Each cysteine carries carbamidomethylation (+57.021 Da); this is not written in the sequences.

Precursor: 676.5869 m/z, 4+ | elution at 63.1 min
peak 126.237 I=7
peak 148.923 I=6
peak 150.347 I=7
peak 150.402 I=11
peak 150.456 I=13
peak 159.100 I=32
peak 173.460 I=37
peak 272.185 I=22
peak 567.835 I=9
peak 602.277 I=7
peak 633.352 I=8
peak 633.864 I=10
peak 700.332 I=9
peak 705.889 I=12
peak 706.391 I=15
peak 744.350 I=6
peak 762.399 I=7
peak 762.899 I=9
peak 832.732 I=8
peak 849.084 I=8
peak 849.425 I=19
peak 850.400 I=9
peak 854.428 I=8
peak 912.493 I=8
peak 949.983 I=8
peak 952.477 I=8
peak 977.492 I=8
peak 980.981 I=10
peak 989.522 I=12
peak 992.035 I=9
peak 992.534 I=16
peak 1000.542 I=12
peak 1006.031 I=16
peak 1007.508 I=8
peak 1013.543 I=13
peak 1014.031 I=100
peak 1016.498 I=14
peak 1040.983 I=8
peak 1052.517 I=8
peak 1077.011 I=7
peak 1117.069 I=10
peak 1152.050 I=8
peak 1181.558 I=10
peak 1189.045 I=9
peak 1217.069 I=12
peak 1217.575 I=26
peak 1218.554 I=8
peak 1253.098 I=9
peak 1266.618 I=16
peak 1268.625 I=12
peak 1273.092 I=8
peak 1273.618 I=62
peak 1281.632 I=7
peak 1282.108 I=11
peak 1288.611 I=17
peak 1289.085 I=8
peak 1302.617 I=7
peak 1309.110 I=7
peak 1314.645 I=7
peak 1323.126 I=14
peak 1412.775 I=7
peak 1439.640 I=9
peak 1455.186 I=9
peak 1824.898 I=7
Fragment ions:
159.10 z1
272.19 z2
567.84 z10 2+
633.35 z11 2+
762.40 z13 2+
952.48 z17 2+
980.98 z18 2+
1016.50 z19 2+
1273.09 z24 2+
849.08 z24 3+
602.28 c6
744.35 c8
1181.56 c13
1439.64 c15
1040.98 c21 2+
1217.07 c24 2+
1273.62 c25 2+
849.43 c25 3+
762.90 z13 2+ M+1
1217.58 c24 2+ M+1
Likeliest peptide: AASPEEAAGEPGPEEMEAGRPRPVLR (90%)
Modifications: none
Chemical formula: C113H183N35O40S
Calculated mass: 2702.3082 Da
Explained intensity: 35%
Bonds covered: 11 of 25
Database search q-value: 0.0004
Source protein: von Hippel-Lindau disease tumor suppressor (Vhl, P40338)
Position in protein: 5-30
Protein's organism: Mus musculus

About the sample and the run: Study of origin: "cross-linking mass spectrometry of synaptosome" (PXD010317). The sample comes from Mus musculus. Sample conditions: run type: fraction series; strain: C57BL/6; material: cerebellum; extract: synaptosome fraction; treatment: DSSO cross-linking; fraction: SCX fraction 17. The digesting enzyme was trypsin. Instrument: LTQ Orbitrap Elite (fragmentation by ETD).